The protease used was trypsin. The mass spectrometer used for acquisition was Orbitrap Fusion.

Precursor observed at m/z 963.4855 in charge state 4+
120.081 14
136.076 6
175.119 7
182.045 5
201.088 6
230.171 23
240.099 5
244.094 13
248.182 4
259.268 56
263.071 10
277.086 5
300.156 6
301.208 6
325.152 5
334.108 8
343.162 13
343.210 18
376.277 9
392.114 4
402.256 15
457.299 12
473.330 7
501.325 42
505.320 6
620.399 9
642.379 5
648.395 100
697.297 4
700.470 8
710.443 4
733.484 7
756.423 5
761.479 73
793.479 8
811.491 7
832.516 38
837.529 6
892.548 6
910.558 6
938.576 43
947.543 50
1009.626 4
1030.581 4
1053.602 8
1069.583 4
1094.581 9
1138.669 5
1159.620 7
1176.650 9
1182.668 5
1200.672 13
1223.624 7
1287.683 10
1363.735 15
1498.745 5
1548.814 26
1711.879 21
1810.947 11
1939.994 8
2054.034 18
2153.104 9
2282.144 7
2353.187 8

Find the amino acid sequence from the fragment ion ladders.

In neutral form, the 4+ precursor at m/z 963.4855 has a mass of 3849.913 Da.

Stepping through the y ions from the C-terminus, beginning from water plus a proton (19.018):
y1 175.119: +156.101 = R
y3 343.210: +168.091 = a gap, perhaps A + P
y4 700.470: +357.260 = K(+229.16)
y5 837.529: +137.059 = H
y6 938.576: +101.047 = T
y7 1053.602: +115.026 = D
y8 1200.672: +147.070 = F
y9 1363.735: +163.063 = Y
y11 1548.814: +185.079 = a gap, perhaps A + N, or G + Q
y12 1711.879: +163.065 = Y
y13 1810.947: +99.068 = V
y14 1939.994: +129.047 = E
y15 2054.034: +114.040 = N
y16 2153.104: +99.070 = V
y17 2282.144: +129.040 = E
y18 2353.187: +71.043 = A
Difference between MH+ and the last y ion: 1497.73 = an open gap

In the b series, reading runs from the N-terminus and begins at a proton (1.007):
b1 301.208: +300.201 = A with the terminal +229.16
b2 402.256: +101.048 = T
b3 501.325: +99.069 = V
b4 648.395: +147.070 = F
b5 761.479: +113.084 = L/I
b6 832.516: +71.037 = A
b7 947.543: +115.027 = D
b8 1094.581: +147.038 = M(+15.99)
b9 1223.624: +129.043 = E
b11 1498.745: +275.121 = a gap, perhaps F + Q

These steps get as far as (tmt)-ATVFLADM(ox)E<275.121>AEVNEVY<185.079>YFDTHK(tmt)<168.091>R, leaving the gaps open. Leu and Ile weigh the same, so both are written L.

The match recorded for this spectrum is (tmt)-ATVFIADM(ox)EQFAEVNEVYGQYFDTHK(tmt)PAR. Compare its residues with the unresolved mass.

- QF: calculated 275.127, observed 275.121
- GQ: calculated 185.080, observed 185.079
- PA: calculated 168.090, observed 168.091
Total: 3849.908 Da calculated, 3849.913 Da from the precursor.

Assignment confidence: secure
Identified fragments: 120.08 immonium F | 136.08 immonium Y | 175.12 y1+ | 201.09 int AE | 230.17 cleaved tag | 244.09 int NE | 263.07 int DM(ox) | 277.09 int M(ox)E | 300.16 int IAD | 301.21 b1+ | 325.15 int EVN-H2O | 334.11 int ADM(ox) | 343.16 int EVN | 343.21 y3+ | 392.11 int DM(ox)E | 402.26 b2+ | 473.33 a3+ | 501.33 b3+ | 620.40 a4+ | 648.40 b4+ | 700.47 y4+ | 733.48 a5+ | 761.48 b5+ | 832.52 b6+ | 837.53 y5+ | 938.58 y6+ | 947.54 b7+ | 1030.58 b8-CH4SO+ | 1053.60 y7+ | 1094.58 b8+ | 1159.62 b9-CH4SO+ | 1182.67 y8-H2O+ | 1200.67 y8+ | 1223.62 b9+ | 1287.68 b10-CH4SO+ | 1363.74 y9+ | 1498.75 b11+ | 1548.81 y11+ | 1711.88 y12+ | 1810.95 y13+ | 1939.99 y14+ | 2054.03 y15+ | 2153.10 y16+ | 2282.14 y17+ | 2353.19 y18+